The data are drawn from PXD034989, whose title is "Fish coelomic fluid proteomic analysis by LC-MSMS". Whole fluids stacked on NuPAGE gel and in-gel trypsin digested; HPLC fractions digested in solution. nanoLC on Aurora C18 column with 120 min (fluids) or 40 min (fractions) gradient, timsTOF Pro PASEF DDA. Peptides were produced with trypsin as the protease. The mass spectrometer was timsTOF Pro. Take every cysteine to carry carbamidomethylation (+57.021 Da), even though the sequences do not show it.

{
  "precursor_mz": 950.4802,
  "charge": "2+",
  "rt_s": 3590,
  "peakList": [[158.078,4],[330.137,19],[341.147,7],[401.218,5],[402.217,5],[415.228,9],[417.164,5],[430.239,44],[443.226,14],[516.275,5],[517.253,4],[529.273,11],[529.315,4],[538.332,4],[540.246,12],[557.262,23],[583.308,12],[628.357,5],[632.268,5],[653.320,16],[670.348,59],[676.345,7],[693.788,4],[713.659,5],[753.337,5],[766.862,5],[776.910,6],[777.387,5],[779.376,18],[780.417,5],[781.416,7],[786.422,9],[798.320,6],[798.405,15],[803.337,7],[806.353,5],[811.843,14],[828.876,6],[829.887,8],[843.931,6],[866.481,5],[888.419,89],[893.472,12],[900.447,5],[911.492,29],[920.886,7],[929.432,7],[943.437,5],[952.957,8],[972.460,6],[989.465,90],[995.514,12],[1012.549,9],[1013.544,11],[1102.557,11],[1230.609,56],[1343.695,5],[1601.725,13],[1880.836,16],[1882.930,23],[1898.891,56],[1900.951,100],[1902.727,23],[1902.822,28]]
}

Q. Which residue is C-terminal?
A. The residue is arginine (R).

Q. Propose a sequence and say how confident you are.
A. SQNLNIQITPDM(ox)VPSAR
Confidence: 99%
Also possible: none in contention

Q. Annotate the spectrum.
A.
m/z 330.137: b3
m/z 415.228: a4
m/z 430.239: y4
m/z 443.226: b4
m/z 529.273: a5
m/z 529.315: y5
m/z 540.246: b5-NH3
m/z 557.262: b5
m/z 653.320: b6-NH3
m/z 670.348: b6
m/z 676.345: y6
m/z 776.910: y14-H2O++
m/z 798.405: b7
m/z 888.419: y8
m/z 893.472: b8-H2O
m/z 911.492: b8
m/z 972.460: y9-NH3
m/z 989.465: y9
m/z 995.514: b9-NH3
m/z 1012.549: b9
m/z 1013.544: b9 iso1
m/z 1102.557: y10
m/z 1230.609: y11
m/z 1343.695: y12

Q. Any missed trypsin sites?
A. No missed cleavages.

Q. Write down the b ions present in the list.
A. b3, b4, b5, b6, b7, b8 and b9.

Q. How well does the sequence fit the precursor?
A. The theoretical value, m/z 950.4833, yields a relative error of -3.2 ppm.